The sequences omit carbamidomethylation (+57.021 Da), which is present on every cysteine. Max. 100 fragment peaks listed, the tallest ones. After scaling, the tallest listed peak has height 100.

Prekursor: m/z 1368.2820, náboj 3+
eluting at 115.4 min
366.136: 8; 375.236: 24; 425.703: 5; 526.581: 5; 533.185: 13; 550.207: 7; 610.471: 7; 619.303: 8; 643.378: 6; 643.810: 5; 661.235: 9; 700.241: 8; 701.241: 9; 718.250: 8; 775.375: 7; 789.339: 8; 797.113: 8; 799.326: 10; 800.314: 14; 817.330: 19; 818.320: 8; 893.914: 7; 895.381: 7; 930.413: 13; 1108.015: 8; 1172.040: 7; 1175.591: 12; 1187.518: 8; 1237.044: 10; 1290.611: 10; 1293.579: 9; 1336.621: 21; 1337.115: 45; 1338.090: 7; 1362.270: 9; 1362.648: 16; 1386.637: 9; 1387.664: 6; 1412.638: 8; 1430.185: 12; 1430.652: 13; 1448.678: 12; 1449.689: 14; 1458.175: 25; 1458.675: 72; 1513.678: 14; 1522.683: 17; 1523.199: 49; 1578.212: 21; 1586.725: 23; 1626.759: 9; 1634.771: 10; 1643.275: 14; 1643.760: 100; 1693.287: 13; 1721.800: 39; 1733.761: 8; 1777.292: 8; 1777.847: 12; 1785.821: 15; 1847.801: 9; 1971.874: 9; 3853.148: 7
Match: unknown
Measured neutral mass: 4101.824 Da

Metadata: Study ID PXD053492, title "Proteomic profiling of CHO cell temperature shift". Sample origin: Cricetulus griseus. Experimental condition: strain: CHO-K1 (monoclonal antibody producing); material: cells; medium: SFM-II; treatment: temperature shift to 31 °C. Protease: trypsin. Measured on Orbitrap Eclipse (HCD).